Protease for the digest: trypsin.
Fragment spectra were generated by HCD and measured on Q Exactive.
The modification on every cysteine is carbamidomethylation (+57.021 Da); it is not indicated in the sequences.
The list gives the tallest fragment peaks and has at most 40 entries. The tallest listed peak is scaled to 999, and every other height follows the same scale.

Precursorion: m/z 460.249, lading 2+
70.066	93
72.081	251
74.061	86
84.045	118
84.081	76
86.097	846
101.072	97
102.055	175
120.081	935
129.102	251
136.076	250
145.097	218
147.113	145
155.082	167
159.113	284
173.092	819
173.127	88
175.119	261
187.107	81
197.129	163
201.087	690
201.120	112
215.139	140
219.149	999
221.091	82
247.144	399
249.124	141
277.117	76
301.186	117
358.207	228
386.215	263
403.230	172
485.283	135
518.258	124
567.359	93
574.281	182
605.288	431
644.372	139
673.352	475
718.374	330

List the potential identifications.
- FVVTDGPGK 0.99

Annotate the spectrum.
70.066,immonium P
72.081,immonium V
74.061,immonium T
84.081,immonium K-NH3
120.081,immonium F
129.102,y1-H2O
147.113,y1
187.107,y2-NH3
219.149,a2
247.144,b2
301.186,y3
358.207,y4
574.281,y6
673.352,y7